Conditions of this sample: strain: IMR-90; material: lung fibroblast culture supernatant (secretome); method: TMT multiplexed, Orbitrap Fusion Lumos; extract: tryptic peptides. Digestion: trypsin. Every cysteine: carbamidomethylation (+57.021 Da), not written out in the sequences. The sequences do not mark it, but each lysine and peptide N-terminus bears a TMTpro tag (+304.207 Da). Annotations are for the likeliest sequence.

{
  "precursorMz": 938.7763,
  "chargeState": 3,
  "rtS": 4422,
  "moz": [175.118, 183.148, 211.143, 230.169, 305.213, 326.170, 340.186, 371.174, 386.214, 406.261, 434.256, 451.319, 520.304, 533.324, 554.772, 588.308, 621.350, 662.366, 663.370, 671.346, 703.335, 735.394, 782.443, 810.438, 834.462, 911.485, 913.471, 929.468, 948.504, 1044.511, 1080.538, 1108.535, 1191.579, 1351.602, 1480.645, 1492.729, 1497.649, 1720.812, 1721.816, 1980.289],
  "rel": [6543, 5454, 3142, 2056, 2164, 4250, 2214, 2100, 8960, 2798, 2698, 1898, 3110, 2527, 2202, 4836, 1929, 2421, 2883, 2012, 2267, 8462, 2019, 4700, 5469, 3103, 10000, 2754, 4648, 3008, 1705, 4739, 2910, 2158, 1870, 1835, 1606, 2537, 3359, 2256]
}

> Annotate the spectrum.
y1 +R	175.118
y5	588.308
y6 +D	703.335
y8 +PL	913.471
y9 +M	1044.511
y10 +F	1191.579
y11 +C	1351.602
y12 +E	1480.645
b1 +T	406.261
b2 +N	520.304
b3 +T	621.350
b4 +N	735.394
b5 +V	834.462
b6 +N	948.504
b7 +C	1108.535
a7	1080.538
PL-CO internal	183.148
PL internal	211.143
PLD internal	326.170
whole tag	305.213

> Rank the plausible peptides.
{"TNTNVNCP[Oxidation]IECFMPLDVQADR": "confident, 98%"}

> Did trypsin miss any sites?
Missed cleavages: none.

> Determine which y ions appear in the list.
y1, y5, y6, y8, y9, y10, y11 and y12.

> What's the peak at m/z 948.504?
At m/z 948.504 the ion is b6, which denotes the first 6 residues (TNTNVN), charge 1+.